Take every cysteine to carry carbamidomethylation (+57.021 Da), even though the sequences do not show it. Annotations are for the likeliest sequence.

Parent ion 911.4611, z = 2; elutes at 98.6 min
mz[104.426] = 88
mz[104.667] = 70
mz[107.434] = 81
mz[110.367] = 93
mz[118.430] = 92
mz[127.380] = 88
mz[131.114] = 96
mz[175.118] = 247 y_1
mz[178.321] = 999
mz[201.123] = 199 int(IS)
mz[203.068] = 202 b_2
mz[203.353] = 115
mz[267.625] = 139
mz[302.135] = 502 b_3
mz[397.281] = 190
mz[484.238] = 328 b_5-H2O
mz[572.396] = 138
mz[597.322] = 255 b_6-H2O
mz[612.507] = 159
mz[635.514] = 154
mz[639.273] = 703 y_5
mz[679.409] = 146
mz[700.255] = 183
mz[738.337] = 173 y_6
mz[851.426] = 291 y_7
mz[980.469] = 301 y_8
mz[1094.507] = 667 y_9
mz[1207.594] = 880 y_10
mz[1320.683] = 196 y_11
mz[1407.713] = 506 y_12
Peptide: SDVISILNELVGEYDR - near certain
Formula: C79H128N20O29
Monoisotopic mass: 1820.9156 Da
Mass error: -4.4 ppm
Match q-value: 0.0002
Measured neutral mass: 1820.908 Da
Residues the ladder does not order: S1-D2, G12-D15

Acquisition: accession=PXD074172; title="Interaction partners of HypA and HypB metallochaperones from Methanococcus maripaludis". Sample organism: Methanococcus maripaludis. Peptides were generated by digestion with trypsin. Mass spectrometer used: Orbitrap Fusion Lumos.